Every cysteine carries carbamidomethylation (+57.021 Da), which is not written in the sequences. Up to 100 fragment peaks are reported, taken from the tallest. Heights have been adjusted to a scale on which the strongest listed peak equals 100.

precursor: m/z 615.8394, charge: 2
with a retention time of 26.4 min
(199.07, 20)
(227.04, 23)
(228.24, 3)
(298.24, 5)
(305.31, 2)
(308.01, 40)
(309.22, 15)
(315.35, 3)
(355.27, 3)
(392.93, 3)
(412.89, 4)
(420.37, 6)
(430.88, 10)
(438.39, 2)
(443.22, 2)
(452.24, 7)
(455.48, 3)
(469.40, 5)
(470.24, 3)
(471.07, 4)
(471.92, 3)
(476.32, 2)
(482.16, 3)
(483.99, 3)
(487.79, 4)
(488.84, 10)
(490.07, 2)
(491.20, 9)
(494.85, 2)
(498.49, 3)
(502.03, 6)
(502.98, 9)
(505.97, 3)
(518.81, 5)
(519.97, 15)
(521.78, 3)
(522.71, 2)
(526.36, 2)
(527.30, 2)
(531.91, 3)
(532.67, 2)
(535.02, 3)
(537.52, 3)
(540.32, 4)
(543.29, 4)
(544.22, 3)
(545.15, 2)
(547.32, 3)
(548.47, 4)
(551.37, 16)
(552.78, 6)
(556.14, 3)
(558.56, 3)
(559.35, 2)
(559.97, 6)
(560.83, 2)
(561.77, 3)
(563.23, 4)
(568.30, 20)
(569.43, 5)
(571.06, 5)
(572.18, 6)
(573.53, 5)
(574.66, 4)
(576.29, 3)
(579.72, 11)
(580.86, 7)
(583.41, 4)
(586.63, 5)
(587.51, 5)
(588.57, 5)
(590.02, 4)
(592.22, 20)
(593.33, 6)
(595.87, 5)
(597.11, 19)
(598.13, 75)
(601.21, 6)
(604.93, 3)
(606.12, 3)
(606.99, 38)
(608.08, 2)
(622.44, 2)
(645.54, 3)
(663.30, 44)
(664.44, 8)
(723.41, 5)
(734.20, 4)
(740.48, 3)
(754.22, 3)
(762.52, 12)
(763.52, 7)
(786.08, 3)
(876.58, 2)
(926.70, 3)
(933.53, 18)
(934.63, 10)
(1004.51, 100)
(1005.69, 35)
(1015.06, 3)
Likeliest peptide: IIAGNVATADGTK (confidence 0.99)
Modifications: none
Error: +2.2 ppm
Bond coverage: 7 of 12
Measured neutral mass: 1229.664 Da
Residues the ladder does not order: A9-K13
Ion assignments: 199.07 a2; 227.04 b2; 298.24 b3; 355.27 b4; 452.24 b5-17; 491.20 y5; 502.98 y11^2; 551.37 b6-17; 568.30 b6; 569.43 b6 13C; 592.22 y6; 593.33 y6 13C; 606.99 precursor-18^2; 663.30 y7; 664.44 y7 13C; 723.41 b8-17; 740.48 b8; 762.52 y8; 763.52 y8 13C; 933.53 y10; 934.63 y10 13C; 1004.51 y11; 1005.69 y11 13C

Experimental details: Digest: trypsin. Data were collected on LTQ Orbitrap Elite. Low-resolution MS/MS; allow 0.5 m/z on fragment masses.